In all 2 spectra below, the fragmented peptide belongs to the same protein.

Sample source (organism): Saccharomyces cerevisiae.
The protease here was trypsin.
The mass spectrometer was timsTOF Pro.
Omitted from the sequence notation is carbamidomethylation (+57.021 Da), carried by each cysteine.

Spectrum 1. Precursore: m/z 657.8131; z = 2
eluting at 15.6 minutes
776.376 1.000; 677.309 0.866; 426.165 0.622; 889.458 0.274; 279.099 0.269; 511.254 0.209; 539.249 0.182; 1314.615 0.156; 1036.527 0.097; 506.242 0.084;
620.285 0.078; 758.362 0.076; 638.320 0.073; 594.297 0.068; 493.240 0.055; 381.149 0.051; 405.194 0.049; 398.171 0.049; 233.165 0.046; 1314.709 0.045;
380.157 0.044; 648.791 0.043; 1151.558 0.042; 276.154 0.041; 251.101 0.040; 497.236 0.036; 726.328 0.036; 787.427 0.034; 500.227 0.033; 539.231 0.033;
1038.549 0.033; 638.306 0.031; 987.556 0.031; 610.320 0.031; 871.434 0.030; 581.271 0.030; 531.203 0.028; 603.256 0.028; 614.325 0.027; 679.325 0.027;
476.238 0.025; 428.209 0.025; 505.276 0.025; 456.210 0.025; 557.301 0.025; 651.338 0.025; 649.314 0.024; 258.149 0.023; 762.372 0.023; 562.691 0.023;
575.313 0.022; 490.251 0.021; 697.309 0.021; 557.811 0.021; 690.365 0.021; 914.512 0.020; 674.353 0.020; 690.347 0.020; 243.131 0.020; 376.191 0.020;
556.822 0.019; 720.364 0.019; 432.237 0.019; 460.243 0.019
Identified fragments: 276.154 (y2 +EK), 405.194 (y3 +E), 506.242 (y4 +T), 620.285 (y5 +N), 677.309 (y6 +G), 776.376 (y7 +V), 889.458 (y8 +I), 1036.527 (y9 +F), 1151.558 (y10 +D), 279.099 (b2 +YD), 426.165 (b3 +F), 539.249 (b4 +I), 638.320 (b5 +V), 258.149 (y2-H2O), 603.256 (y5-NH3), 758.362 (y7-H2O), 251.101 (a2), 398.171 (a3), 511.254 (a4), 610.320 (a5), 1314.615 (prec)
Assignment: YDFIVGNTEEK
P(correct): 99%

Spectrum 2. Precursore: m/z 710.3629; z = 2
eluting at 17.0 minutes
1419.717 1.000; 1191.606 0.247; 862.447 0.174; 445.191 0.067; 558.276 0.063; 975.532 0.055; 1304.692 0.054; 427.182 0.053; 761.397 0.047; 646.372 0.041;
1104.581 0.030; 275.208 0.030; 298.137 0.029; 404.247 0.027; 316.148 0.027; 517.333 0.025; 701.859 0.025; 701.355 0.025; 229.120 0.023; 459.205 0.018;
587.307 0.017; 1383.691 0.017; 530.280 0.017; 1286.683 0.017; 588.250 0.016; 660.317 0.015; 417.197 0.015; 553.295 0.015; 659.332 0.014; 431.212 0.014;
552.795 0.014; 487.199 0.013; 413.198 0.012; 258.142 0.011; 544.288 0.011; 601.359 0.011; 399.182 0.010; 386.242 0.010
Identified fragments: 275.208 (y2 +KK), 404.247 (y3 +E), 517.333 (y4 +I), 646.372 (y5 +E), 761.397 (y6 +D), 862.447 (y7 +T), 975.532 (y8 +I), 1104.581 (y9 +E), 552.795 (y9²⁺), 1191.606 (y10 +S), 1304.692 (y11 +L), 229.120 (b2 +DL), 316.148 (b3 +S), 445.191 (b4 +E), 558.276 (b5 +I), 659.332 (b6 +T), 386.242 (y3-H2O), 544.288 (y9-NH3²⁺), 587.307 (y10-H2O²⁺), 1286.683 (y11-H2O), 298.137 (b3-H2O), 427.182 (b4-H2O), 417.197 (a4), 530.280 (a5), 701.355 (prec-H2O²⁺), 701.859 (prec-NH3²⁺), 1419.717 (prec), 258.142 (int EK), 431.212 (int SEIT), 459.205 (int EITD), 487.199 (int DEIE), 553.295 (y9²⁺ isotope)
Assignment: DLSEITDEIEKK
P(correct): 99%

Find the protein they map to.
Outer spore wall assembly protein SHE10 (SHE10, P53075).

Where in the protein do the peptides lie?
YDFIVGNTEEK (176-186), DLSEITDEIEKK (395-406).

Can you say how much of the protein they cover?
The peptides cover 23 of the 577 residues, i.e. 4%.